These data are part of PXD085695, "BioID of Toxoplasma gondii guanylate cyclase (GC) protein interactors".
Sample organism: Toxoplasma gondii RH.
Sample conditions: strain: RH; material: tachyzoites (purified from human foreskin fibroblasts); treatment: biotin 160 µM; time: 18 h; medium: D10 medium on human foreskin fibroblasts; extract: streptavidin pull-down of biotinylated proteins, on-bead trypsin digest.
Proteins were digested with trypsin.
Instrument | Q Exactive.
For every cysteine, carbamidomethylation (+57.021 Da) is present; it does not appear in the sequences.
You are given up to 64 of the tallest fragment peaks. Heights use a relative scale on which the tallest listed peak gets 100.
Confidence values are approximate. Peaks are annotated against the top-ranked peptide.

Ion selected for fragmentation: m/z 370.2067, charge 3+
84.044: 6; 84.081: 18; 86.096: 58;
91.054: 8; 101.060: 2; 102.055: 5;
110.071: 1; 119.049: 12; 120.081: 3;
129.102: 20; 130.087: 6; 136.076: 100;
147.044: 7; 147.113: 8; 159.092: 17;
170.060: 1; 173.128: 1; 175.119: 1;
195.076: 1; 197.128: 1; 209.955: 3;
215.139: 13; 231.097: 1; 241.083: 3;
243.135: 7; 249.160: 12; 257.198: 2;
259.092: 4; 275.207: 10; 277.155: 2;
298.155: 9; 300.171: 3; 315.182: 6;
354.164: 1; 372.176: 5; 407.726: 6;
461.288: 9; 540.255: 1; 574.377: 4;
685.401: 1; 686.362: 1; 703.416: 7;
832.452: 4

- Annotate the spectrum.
  147.113 [y(1) +K], 275.207 [y(2) +K], 461.288 [y(3) +W], 574.377 [y(4) +L], 703.416 [y(5) +E], 832.452 [y(6) +E], 277.155 [b(2) +YL], 129.102 [y(1)-H2O], 130.087 [y(1)-NH3], 257.198 [y(2)-H2O], 685.401 [y(5)-H2O], 407.726 [y(6)-H2O++], 249.160 [a(2)], 215.139 [internal LE-CO], 231.097 [internal EE-CO], 241.083 [internal EE-H2O], 243.135 [internal LE], 259.092 [internal EE], 300.171 [internal LW], 315.182 [internal WK], 354.164 [internal LEE-H2O], 372.176 [internal LEE], 84.044 [immonium E-H2O], 84.081 [immonium K-NH3], 86.096 [immonium L/I], 102.055 [immonium E], 136.076 [immonium Y], 159.092 [immonium W]

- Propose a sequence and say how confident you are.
  #1 YLEELWKK (almost certain)

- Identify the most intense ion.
  It is immonium Y at m/z 136.076: the immonium ion of tyrosine.

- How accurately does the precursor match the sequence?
  The calculated m/z comes out at 370.2061, for an error of +1.6 ppm.